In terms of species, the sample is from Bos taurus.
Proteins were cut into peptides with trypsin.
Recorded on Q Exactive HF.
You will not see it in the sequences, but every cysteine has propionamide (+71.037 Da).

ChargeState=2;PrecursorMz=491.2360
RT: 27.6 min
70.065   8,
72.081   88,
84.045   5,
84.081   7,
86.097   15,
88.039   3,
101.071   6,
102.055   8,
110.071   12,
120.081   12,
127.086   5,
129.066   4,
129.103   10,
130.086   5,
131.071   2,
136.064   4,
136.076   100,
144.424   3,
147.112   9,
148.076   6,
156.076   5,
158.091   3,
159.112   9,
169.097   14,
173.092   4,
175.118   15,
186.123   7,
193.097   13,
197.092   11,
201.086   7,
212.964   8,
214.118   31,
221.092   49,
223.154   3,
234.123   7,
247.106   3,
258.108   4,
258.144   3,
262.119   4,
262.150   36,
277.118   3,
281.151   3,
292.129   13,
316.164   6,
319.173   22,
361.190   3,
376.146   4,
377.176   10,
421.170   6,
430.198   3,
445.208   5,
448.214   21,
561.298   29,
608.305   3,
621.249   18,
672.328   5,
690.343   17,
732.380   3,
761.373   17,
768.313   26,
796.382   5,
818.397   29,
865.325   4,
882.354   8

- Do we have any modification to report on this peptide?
  No, there is none to report.

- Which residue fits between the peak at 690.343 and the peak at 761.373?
  Subtraction gives 71.030, which matches the residue mass of alanine (A) (71.037).

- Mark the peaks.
  imm(E-H2O) (84.045) | imm(L/I) (86.097) | int. GA-CO (101.071) | imm(E) (102.055) | int. GA (129.066) | imm(Y) (136.076) | y(1)-NH3 (158.091) | int. AE-CO (173.092) | y(1) (175.118) | a(2) (193.097) | int. AE (201.086) | b(2) (221.092) | int. GAE (258.108) | y(2) (262.150) | y(5)^2 (281.151) | b(3) (292.129) | y(3) (319.173) | b(4) (421.170) | y(4)-H2O (430.198) | y(4) (448.214) | y(5) (561.298) | y(6)-H2O (672.328) | y(6) (690.343) | y(7) (761.373) | y(8) (818.397)

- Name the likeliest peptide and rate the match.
  YGAELEGSR (99%)
Probably co-isolated: VNFEDDSR [z=2] - b(2) (214.118) | y(3) (377.176) | y(5) (621.249) | y(6) (768.313) | y(7) (882.354)